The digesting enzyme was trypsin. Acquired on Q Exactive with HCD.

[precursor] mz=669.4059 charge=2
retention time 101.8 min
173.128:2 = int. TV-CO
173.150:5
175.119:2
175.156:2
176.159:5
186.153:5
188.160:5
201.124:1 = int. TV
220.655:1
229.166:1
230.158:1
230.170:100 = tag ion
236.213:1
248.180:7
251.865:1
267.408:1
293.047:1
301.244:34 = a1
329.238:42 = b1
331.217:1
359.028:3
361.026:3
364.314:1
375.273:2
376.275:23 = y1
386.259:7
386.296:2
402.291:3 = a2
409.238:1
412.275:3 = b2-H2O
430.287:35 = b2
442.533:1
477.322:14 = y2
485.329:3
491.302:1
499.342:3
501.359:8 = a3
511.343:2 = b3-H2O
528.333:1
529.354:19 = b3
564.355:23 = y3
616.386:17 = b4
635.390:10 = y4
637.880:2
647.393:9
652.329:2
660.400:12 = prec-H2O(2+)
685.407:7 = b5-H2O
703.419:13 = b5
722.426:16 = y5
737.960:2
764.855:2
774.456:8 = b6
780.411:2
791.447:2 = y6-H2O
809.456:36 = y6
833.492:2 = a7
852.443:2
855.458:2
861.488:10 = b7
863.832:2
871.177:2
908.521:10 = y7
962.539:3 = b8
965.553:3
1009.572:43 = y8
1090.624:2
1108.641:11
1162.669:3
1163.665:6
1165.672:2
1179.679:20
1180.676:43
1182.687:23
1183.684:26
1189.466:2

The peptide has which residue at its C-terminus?
The residue is lysine (K).

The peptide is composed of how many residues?
The peptide has 9 residues.

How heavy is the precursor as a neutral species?
From (m/z − 1.00728) × 2 we get 1336.797 Da.

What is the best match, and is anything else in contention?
{"[+229.1629]-VTVSSASTK[+229.1629]": 0.99}

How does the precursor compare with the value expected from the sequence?
The calculated m/z is 669.4057, so the error is +0.4 ppm.

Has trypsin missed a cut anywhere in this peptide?
No missed cleavages.

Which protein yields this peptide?
Immunoglobulin gamma-1 heavy chain (P0DOX5), residues 115 to 123.